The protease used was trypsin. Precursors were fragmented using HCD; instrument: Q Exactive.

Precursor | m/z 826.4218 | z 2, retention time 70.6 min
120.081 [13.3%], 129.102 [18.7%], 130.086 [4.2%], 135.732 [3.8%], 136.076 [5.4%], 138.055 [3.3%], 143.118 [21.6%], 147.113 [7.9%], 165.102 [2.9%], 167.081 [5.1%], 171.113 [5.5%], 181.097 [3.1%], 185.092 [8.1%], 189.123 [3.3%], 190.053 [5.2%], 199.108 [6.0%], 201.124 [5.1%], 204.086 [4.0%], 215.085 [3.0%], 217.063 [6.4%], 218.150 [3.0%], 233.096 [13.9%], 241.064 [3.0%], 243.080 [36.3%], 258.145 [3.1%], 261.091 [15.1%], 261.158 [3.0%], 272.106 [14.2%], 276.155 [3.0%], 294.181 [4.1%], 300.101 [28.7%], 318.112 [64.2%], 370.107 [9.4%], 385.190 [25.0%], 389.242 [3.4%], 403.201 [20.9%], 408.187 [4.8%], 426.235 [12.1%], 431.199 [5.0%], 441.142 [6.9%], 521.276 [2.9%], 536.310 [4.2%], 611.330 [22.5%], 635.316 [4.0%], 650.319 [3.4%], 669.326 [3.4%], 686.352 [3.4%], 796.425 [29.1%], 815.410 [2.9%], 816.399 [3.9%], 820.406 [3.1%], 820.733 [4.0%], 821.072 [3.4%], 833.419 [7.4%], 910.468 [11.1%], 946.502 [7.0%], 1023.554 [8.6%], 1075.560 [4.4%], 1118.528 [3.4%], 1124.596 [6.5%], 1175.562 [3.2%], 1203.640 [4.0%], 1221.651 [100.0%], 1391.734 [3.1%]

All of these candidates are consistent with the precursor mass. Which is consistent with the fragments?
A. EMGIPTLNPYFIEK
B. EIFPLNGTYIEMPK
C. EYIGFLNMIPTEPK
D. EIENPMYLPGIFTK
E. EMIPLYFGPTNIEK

Choice A, EMGIPTLNPYFIEK. Matches (b and y ions) = 13 for A, 1 for B, 1 for C, 1 for D and 5 for E.

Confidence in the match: near certain
Ion assignments: 147.113 -> y1 +K, 276.155 -> y2 +E, 389.242 -> y3 +I, 536.310 -> y4 +F, 796.425 -> y6 +PY, 910.468 -> y7 +N, 1023.554 -> y8 +L, 1124.596 -> y9 +T, 1221.651 -> y10 +P, 611.330 -> y10++, 261.091 -> b2 +EM, 318.112 -> b3 +G, 431.199 -> b4 +I, 129.102 -> y1-H2O, 130.086 -> y1-NH3, 258.145 -> y2-H2O, 1203.640 -> y10-H2O, 243.080 -> b2-H2O, 300.101 -> b3-H2O, 233.096 -> a2, 403.201 -> a4, 143.118 -> internal-GI-CO, 171.113 -> internal-GI, 181.097 -> internal-PT-H2O, 199.108 -> internal-PT, 261.158 -> internal-FI, 426.235 -> internal-PTLN, 521.276 -> internal-PYFI, 650.319 -> internal-PYFIE, 686.352 -> internal-PTLNPY, 120.081 -> F immonium, 136.076 -> Y immonium